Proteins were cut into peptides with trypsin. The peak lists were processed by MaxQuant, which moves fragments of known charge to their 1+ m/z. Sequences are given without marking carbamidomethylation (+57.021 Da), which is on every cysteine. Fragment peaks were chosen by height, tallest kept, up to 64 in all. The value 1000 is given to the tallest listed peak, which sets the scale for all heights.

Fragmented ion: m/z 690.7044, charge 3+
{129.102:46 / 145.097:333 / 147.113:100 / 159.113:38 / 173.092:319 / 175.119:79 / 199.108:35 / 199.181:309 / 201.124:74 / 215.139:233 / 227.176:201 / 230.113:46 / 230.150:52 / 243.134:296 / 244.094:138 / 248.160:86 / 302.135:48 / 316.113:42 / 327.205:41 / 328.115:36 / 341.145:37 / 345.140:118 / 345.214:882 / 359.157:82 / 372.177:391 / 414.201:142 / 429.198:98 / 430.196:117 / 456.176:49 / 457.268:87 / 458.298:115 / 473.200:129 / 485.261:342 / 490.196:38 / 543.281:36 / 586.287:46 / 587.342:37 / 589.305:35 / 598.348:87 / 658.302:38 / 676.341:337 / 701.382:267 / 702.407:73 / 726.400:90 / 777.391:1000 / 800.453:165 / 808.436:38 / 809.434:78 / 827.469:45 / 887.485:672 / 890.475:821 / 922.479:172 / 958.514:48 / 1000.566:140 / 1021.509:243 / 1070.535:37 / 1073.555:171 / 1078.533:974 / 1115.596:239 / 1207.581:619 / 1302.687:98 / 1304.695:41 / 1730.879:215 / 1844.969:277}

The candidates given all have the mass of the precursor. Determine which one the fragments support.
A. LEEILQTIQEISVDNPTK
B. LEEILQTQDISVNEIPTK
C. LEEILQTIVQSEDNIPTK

B
The counts of b and y ions that match are 8 for A, 16 for B and 9 for C.

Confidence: 0.99
Fragment assignments: 147.113 y1, 248.160 y2, 345.214 y3, 458.298 y4, 587.342 y5, 701.382 y6, 800.453 y7, 887.485 y8, 1000.566 y9, 1115.596 y10, 243.134 b2, 372.177 b3, 485.261 b4, 598.348 b5, 726.400 b6, 1070.535 b9, 129.102 y1-H2O, 230.150 y2-H2O, 327.205 y3-H2O, 809.434 b7-H2O, 215.139 a2, 457.268 a4, 345.140 int TQD, 430.196 int SVNE, 473.200 int QTQD